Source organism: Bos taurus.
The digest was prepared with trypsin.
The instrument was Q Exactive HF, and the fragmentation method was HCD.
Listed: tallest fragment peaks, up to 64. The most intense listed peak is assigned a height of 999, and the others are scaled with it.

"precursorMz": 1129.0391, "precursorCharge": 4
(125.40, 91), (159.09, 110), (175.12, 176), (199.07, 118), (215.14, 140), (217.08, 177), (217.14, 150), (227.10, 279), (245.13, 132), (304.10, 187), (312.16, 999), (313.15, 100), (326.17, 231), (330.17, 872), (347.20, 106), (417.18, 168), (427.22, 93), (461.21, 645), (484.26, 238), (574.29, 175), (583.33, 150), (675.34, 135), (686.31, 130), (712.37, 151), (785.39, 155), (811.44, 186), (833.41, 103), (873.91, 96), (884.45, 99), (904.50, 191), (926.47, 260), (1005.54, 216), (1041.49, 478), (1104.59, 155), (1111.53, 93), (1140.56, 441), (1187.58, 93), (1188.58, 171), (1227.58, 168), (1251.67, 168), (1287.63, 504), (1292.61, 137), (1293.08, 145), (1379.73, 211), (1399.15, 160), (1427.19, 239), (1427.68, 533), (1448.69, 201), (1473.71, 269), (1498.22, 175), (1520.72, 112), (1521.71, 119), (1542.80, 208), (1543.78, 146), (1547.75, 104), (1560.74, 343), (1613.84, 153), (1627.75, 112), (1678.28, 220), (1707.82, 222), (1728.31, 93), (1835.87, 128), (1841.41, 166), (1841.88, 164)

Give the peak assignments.
175.12,y1
347.20,y3
484.26,y4
583.33,y5
712.37,y6
811.44,y7
926.47,y8
1041.49,y9
1140.56,y10
1287.63,y11
1473.71,y12
1560.74,y13
1707.82,y14
1835.87,y15
1292.61,y22++
1399.15,y24++
1448.69,y25++
1498.22,y26++
1547.75,y27++
1627.75,y28++
1678.28,y29++
1227.58,y32+++
217.08,b2
330.17,b3
461.21,b4
574.29,b5
675.34,b6
833.41,b8
1520.72,b28++
199.07,b2-H2O
312.16,b3-H2O
1111.53,b21-NH3++
1728.31,b31-NH3++
215.14,TL internal
217.14,LM-CO internal
227.10,PE internal
245.13,LM internal
326.17,PEV internal
427.22,TPEV internal
686.31,PEVTC(cam)V internal
159.09,immonium W

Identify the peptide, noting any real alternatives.
* DTLMITGTPEVTC(cam)VVVNVGHDNPEVQFSWFVDDVEVHTAR | 0.99

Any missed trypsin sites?
Count: 0.